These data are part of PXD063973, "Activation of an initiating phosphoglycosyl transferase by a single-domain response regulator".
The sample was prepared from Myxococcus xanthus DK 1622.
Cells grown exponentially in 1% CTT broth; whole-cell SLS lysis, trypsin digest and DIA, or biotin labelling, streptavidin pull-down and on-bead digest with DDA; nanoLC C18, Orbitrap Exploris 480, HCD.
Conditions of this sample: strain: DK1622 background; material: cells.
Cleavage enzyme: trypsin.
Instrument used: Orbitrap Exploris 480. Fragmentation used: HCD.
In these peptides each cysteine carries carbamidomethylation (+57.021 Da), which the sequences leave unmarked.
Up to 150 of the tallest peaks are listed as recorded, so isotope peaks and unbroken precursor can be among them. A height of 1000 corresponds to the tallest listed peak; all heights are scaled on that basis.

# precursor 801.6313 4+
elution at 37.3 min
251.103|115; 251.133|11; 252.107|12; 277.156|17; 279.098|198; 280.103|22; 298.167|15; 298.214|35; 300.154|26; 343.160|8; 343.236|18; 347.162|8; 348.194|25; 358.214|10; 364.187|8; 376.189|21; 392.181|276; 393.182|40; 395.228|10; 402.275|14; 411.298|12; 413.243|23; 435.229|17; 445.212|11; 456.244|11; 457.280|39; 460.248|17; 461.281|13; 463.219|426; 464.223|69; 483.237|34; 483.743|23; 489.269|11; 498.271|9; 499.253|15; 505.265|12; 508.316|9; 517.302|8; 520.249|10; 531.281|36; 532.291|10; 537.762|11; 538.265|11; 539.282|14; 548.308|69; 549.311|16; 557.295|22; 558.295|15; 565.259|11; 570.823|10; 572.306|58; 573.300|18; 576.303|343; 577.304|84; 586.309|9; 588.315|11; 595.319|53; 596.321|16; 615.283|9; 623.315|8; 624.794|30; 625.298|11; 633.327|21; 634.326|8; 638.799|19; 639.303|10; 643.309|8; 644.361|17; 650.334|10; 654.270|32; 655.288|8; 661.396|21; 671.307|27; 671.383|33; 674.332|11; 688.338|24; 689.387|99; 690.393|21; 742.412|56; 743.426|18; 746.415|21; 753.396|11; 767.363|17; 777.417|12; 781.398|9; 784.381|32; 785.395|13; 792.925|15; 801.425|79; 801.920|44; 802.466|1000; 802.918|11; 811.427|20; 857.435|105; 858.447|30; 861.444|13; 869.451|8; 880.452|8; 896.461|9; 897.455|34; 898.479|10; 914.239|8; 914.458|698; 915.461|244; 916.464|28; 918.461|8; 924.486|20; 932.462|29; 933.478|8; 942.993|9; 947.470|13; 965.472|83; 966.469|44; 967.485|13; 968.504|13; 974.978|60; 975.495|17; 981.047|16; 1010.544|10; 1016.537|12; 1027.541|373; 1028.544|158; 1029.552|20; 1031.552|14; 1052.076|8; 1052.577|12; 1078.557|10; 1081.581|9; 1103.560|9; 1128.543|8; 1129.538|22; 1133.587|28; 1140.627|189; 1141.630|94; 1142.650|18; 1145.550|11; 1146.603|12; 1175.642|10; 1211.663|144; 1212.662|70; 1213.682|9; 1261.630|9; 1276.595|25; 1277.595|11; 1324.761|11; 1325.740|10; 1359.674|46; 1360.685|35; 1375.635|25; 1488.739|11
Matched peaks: y4+ 498.271, y5+ +P 595.319, y5++ 298.167, y7+ +GT 753.396, y9+ +PD 965.472, y9++ 483.237, y10+ +L 1078.557, b4+ 456.244, b11+ 1145.550, y9-H2O+ 947.470, b11-NH3+ 1128.543, y9++ isotope 483.743, y5+ isotope 596.321, y9+ isotope 966.469
Candidate peptides: {"VINEYGPTEAAVACCFETLLPDGTPPPER": 0.60}
Further peaks fit a co-eluting peptide: DYLALIGDAVDNVPK (2+, m/z 801.92): b2+ 279.098, y3+ 343.236, b3+ 392.181, y4+ 457.280, b4+ 463.219, y5+ 572.306, b5+ 576.303, b6+ 689.387, y7+ 742.412, b7+ 746.415, y8+ 857.435, b8+ 861.444, y9+ 914.458, y10+ 1027.541, y11+ 1140.627, y12+ 1211.663, b13+ 1359.674